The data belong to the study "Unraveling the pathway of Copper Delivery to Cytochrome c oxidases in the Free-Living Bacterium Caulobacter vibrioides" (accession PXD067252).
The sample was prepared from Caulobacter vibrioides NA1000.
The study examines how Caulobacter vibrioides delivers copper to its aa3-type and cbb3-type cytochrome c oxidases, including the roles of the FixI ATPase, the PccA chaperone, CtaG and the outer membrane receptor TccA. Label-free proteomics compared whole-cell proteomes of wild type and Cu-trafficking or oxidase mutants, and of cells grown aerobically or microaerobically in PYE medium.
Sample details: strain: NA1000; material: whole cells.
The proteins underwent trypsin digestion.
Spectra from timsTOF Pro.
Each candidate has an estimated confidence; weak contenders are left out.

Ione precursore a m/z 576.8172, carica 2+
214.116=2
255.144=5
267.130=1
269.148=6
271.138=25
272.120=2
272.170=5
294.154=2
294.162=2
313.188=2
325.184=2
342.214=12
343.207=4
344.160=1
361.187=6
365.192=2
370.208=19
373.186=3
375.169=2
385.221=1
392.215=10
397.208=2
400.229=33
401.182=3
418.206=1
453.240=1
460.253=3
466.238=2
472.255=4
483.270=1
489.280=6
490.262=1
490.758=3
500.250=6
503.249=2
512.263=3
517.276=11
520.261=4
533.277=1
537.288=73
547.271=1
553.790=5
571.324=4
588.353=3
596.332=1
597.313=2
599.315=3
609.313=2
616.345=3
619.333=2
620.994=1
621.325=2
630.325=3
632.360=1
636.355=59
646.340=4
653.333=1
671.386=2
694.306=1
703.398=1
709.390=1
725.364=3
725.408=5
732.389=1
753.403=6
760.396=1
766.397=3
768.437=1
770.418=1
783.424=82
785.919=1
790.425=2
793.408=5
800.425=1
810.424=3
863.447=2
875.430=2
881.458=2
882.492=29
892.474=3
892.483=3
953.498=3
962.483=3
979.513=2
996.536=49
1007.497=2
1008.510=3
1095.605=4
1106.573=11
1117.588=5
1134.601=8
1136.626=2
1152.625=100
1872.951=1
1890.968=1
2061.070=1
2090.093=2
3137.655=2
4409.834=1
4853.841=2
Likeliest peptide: GVNVFVHGAPR 99%
Modified residues: none; Intensity explained: 81%; Bond coverage: 9 of 10; From protein: N-succinylarginine dihydrolase 1 (astB1, Q9AAL4); Protein positions: 188-198; Measured neutral mass: 1151.620 Da; Order not fixed by the main ion series: P10-R11
Ions assigned: 214.12: int. VN, 255.14: y2-NH3, 269.15: y5++, 271.14: b3, 272.17: y2, 294.15: int. VHG, 313.19: int. VNV, 342.21: a4, 343.21: y3, 361.19: int. NVF, 365.19: int. VHGA, 370.21: b4, 392.22: y7++, 400.23: y4, 460.25: int. VNVF, 483.27: int. VFVH, 489.28: a5, 490.26: y9-NH3++, 500.25: b5-NH3, 517.28: b5, 520.26: y5-NH3, 537.29: y5, 588.35: a6, 599.32: b6-NH3, 616.35: b6, 619.33: y6-NH3, 636.36: y6, 725.41: a7, 753.40: b7, 766.40: y7-NH3, 783.42: y7, 810.42: b8, 863.45: b9-H2O, 881.46: b9, 882.49: y8, 979.51: y9-NH3, 996.54: y9, 1095.61: y10, 1152.63: precursor